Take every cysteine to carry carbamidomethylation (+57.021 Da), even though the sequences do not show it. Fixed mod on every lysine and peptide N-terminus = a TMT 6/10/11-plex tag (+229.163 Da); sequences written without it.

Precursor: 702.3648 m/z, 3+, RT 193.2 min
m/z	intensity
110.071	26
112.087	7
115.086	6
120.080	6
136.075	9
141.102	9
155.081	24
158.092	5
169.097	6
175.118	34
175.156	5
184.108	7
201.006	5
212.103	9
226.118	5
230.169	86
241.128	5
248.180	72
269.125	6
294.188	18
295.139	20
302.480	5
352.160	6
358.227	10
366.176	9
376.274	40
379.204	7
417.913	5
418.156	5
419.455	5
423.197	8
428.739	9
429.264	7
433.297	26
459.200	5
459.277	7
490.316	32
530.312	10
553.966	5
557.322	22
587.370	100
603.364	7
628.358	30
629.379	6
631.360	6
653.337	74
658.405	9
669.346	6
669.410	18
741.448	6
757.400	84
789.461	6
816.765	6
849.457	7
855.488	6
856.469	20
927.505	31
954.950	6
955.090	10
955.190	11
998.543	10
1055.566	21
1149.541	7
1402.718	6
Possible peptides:
#1 QAQAEVAAGPGGT[+79.9663]APGGK | 99%
Theoretical neutral mass: 2104.0720 Da
Error: +0.3 ppm
Order taken from the database: P10-T13
Marked peaks:
141.102 → internal AP-CO
155.081 → internal GP
169.097 → internal AP
212.103 → internal GPG
226.118 → internal AGP
230.169 → intact tag
269.125 → internal GPGG
294.188 → y4^2
358.227 → b1
376.274 → y1
429.264 → b2
433.297 → y2
490.316 → y3
557.322 → b3
587.370 → y4
628.358 → b4
658.405 → y5
741.448 → y6-H3PO4
757.400 → b5
855.488 → y8-H3PO4
856.469 → b6
927.505 → b7
998.543 → b8
1055.566 → b9

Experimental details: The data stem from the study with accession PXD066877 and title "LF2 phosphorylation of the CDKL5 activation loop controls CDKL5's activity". This sample is of Chlamydomonas reinhardtii origin. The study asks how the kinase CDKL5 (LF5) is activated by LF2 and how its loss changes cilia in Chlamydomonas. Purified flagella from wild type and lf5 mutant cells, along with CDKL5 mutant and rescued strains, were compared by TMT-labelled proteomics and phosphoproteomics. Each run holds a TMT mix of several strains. Recorded for this sample: method: TMT 6-plex, Q Exactive Plus. Enzyme used for proteolysis: trypsin. Fragmentation was done with HCD.